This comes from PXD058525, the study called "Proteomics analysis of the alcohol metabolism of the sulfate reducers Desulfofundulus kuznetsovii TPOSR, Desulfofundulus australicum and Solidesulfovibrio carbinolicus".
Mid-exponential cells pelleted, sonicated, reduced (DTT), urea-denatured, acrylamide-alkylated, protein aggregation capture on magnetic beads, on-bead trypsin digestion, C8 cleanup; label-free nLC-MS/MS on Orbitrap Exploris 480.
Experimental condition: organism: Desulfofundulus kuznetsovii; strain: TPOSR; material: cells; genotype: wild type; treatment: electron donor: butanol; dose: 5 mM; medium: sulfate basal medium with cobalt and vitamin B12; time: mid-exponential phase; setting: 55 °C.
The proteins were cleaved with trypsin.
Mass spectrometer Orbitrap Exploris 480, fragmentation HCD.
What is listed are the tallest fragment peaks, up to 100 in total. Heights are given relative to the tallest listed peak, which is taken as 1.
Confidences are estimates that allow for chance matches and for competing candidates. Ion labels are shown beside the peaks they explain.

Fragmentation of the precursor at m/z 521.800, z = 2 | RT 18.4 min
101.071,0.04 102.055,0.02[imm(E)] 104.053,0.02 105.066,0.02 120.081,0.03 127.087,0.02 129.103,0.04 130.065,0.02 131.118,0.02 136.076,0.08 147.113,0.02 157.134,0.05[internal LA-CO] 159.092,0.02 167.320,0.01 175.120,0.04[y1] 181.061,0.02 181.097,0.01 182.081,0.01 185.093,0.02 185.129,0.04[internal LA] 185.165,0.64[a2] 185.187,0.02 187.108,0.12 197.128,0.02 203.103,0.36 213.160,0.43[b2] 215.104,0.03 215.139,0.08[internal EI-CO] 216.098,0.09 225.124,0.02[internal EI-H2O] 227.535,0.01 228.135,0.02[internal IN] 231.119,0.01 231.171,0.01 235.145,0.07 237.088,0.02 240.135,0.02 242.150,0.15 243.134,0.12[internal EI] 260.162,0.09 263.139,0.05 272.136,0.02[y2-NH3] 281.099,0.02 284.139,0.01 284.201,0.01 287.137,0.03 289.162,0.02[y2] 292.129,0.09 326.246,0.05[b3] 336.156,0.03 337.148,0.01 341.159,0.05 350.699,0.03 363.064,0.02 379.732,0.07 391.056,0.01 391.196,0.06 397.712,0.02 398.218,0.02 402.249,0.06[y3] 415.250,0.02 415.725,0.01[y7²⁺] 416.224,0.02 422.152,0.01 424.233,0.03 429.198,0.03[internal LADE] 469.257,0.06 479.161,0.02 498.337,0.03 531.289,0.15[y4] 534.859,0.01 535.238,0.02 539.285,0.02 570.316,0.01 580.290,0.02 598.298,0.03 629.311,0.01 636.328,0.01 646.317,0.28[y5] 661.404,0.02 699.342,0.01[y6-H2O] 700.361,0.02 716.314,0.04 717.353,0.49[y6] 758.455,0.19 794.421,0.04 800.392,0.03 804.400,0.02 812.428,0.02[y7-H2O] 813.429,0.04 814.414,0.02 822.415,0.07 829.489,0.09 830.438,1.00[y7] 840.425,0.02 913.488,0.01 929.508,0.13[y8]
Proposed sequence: IVLADEINR - confident
Modifications: none
Calculated mass: 1041.5819 Da
Share of listed intensity explained: 56%
Cleavages seen: 8 of 8
Cleavage: one end was not made by the enzyme
Order not fixed by the main ion series: none